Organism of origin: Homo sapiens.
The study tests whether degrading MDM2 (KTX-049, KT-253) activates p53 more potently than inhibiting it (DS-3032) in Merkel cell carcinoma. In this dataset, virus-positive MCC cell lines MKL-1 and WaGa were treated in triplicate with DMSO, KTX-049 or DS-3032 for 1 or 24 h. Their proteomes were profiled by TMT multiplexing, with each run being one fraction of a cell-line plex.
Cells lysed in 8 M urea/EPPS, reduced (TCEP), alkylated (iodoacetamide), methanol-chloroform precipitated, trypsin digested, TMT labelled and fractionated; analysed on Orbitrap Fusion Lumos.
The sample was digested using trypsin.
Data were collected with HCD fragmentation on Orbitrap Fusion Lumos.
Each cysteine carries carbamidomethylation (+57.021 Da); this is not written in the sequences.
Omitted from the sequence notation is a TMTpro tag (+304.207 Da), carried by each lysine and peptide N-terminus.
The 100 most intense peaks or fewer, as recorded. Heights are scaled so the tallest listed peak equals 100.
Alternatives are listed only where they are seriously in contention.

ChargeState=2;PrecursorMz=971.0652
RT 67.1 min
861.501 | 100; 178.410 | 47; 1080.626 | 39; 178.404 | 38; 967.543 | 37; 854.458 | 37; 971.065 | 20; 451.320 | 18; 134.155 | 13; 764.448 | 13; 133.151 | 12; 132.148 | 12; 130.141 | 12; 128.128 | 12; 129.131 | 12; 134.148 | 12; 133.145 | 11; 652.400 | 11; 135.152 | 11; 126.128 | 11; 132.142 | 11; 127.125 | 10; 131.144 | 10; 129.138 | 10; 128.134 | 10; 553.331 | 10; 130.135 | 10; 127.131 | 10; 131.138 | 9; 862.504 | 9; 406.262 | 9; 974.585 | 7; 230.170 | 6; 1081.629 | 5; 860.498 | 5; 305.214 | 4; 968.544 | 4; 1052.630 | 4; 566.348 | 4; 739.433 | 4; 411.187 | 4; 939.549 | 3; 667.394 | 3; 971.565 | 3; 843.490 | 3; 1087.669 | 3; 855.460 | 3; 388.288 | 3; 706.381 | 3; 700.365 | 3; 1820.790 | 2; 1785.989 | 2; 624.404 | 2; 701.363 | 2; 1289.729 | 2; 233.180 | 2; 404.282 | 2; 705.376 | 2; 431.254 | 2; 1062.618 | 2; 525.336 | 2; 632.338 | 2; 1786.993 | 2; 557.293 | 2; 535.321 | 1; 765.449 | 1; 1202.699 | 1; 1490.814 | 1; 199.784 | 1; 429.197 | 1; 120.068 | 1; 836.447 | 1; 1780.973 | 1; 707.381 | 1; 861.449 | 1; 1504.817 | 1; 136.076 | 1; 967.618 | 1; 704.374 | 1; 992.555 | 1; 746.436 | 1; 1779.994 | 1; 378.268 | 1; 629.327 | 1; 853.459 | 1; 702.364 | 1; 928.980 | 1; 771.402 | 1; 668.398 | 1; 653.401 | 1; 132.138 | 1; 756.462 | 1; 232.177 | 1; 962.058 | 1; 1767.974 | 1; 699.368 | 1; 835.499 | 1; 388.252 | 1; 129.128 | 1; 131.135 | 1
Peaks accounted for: 451.320 y1; 566.348 y2; 667.394 y3; 764.448 y4; 861.501 y5; 974.585 y6; 1087.669 y7; 1202.699 y8; 1289.729 y9; 406.262 b1; 553.331 b2; 652.400 b3; 739.433 b4; 854.458 b5; 967.543 b6; 1080.626 b7; 1490.814 b11; 746.436 y4-18; 843.490 y5-18; 535.321 b2-18; 836.447 b5-18; 1062.618 b7-18; 378.268 a1; 525.336 a2; 624.404 a3; 939.549 a6; 1052.630 a7; 962.058 parent-18^2; 971.065 parent^2; 411.187 int. PPTD; 305.214 cleaved tag; 126.128 tag reporter; 127.125 tag reporter; 127.131 tag reporter; 128.128 tag reporter; 128.134 tag reporter; 129.128 tag reporter; 129.131 tag reporter; 129.138 tag reporter; 130.135 tag reporter; 130.141 tag reporter; 131.135 tag reporter; 131.138 tag reporter; 131.144 tag reporter; 132.138 tag reporter; 132.142 tag reporter; 132.148 tag reporter; 133.145 tag reporter; 133.151 tag reporter; 134.148 tag reporter; 134.155 tag reporter; 135.152 tag reporter; 653.401 b3+i; 668.398 y3+i; 765.449 y4+i; 855.460 b5+i; 862.504 y5+i; 968.544 b6+i; 971.565 parent^2+i; 1081.629 b7+i
Putative peptide: TFVSDLLPPTDK
Conf.: firm, 99%
Molecular formula: C77[13C]14H147N15[15N]4O26; Precursor mass error: +2.2 ppm; Backbone bonds with an ion: 11 of 11; Protein match: HEAT repeat-containing protein 3 (HEATR3, Q7Z4Q2)